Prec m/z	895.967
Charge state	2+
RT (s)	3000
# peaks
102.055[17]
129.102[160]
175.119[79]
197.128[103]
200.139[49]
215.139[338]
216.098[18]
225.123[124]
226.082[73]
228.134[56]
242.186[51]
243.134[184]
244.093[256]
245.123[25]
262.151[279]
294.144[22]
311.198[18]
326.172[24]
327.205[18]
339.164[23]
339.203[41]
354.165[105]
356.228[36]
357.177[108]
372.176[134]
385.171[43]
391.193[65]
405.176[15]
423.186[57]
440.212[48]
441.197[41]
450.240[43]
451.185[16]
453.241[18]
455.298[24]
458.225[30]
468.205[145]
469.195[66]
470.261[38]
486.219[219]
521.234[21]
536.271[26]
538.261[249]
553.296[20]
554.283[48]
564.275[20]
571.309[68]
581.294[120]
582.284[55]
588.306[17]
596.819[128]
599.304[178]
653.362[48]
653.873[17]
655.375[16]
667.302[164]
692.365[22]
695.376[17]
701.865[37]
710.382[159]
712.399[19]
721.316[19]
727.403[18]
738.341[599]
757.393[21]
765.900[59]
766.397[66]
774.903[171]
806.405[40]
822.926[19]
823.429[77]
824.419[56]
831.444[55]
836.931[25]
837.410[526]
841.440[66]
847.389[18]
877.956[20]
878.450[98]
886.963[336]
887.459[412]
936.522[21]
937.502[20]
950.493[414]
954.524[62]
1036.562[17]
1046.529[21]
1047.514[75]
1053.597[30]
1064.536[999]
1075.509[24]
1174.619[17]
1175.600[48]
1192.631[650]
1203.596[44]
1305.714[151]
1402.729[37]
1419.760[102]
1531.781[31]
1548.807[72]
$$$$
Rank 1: EIENLKNLVAEFESR 99%
Modified residues: none | Molecular formula: C78H127N21O27 | Theoretical neutral mass: 1789.9210 Da | Cleavages seen: 14 of 14 | Precursor neutral mass: 1789.919 Da | Stretches of unproven order: none
Annotation: 102.055 a1, 175.119 y1, 200.139 internal NL-CO, 215.139 a2, 216.098 internal EN-CO, 225.123 b2-H2O, 226.082 internal EN-H2O, 228.134 internal NL, 242.186 internal LK, 243.134 b2, 244.093 internal EN, 245.123 y2-NH3, 262.151 y2, 327.205 internal NLV, 339.164 internal IEN-H2O, 354.165 b3-H2O, 356.228 internal NLK, 357.177 internal IEN, 372.176 b3, 391.193 y3, 455.298 internal KNLV, 458.225 a4, 468.205 b4-H2O, 469.195 b4-NH3, 470.261 internal IENL, 486.219 b4, 521.234 y4-NH3, 538.261 y4, 571.309 a5, 581.294 b5-H2O, 588.306 y10-NH3++, 596.819 y10++, 599.304 b5, 653.362 y11++, 667.302 y5, 692.365 b12-NH3++, 701.865 y12-NH3++, 710.382 y12++, 721.316 y6-NH3, 727.403 b6, 738.341 y6, 765.900 y13-H2O++, 766.397 y13-NH3++, 774.903 y13++, 822.926 y14-NH3++, 823.429 b7-H2O, 824.419 b7-NH3, 831.444 y14++, 837.410 y7, 841.440 b7, 886.963 parent-H2O++, 887.459 parent-NH3++, 936.522 b8-H2O, 937.502 b8-NH3, 950.493 y8, 954.524 b8, 1036.562 b9-NH3, 1046.529 y9-H2O, 1047.514 y9-NH3, 1053.597 b9, 1064.536 y9, 1174.619 y10-H2O, 1175.600 y10-NH3, 1192.631 y10, 1305.714 y11, 1402.729 y12-NH3, 1419.760 y12, 1531.781 y13-NH3, 1548.807 y13

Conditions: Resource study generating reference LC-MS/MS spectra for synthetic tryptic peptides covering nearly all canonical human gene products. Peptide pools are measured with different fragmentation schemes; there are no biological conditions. The method of fragmentation was HCD. No biological sample was used; the peptides were synthesised.